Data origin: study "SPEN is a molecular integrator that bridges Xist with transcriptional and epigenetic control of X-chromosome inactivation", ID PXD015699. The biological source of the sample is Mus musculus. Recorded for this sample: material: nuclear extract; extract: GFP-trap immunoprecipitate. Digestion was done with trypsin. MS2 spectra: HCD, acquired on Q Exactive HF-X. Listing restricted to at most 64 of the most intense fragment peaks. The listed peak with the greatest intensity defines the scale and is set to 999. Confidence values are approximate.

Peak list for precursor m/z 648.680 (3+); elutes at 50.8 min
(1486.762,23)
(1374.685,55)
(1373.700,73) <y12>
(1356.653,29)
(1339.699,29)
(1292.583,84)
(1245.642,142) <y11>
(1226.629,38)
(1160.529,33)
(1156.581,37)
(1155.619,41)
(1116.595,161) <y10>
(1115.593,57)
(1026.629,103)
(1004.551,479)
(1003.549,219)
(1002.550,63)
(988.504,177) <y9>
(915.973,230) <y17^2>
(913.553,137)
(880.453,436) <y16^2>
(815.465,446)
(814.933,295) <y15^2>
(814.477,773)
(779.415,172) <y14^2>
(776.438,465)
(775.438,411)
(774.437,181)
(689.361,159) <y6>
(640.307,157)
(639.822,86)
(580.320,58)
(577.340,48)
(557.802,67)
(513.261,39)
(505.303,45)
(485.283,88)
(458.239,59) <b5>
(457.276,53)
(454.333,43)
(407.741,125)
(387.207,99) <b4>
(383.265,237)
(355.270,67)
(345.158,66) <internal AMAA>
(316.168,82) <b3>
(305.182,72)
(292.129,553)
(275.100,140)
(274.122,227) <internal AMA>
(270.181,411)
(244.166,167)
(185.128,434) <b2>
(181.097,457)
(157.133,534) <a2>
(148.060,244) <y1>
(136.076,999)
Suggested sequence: LAMAALQEKEAVRNSLAE 99%
Modified residues: none
Chemical formula: C82H142N24O28S
Theoretical neutral mass: 1943.0146 Da
Explained intensity: 32%
Cleavages seen: 11 of 17
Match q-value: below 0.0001
Protein match: TRIO and F-actin-binding protein (Triobp, Q99KW3)
Position in protein: 1997-2014
Taxon: Mus musculus
Order not shown by the fragments: E10-V12, R13-A17